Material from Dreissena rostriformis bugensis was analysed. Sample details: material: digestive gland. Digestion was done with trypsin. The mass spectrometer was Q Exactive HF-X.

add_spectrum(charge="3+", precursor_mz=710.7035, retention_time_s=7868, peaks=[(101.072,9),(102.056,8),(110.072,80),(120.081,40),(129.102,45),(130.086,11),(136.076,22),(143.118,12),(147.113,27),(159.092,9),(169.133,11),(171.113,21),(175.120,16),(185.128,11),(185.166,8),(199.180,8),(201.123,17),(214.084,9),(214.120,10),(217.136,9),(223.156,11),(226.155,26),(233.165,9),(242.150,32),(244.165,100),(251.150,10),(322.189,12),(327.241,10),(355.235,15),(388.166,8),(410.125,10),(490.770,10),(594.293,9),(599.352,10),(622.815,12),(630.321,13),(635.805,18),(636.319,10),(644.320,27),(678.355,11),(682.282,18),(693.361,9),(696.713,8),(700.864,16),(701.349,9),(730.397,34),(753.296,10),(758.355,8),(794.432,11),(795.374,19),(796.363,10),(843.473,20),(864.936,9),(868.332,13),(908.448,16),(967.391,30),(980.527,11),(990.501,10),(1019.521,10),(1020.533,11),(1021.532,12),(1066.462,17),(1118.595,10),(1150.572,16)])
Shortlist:
  [Carbamyl]-GLDTDHLIIEHIMVNAAPK (tentative, 60%)
  another sequence or form (tentative, 40%)
Neutral mass: 2129.089 Da
Peaks accounted for: {"immonium E": 102.056, "immonium H": 110.072, "y1-H2O": 129.102, "y1-NH3": 130.086, "y1": 147.113, "b2": 214.120, "HL-CO internal": 223.156, "y2-H2O": 226.155, "y2": 244.165, "HL internal": 251.150, "y9(2+)": 490.770, "y6": 599.352, "b11(2+)": 644.320, "b6": 682.282, "b12(2+)": 700.864, "y7": 730.397, "b7": 795.374, "y8": 843.473, "b8": 908.448, "y9": 980.527, "b9": 1021.532, "b10": 1150.572}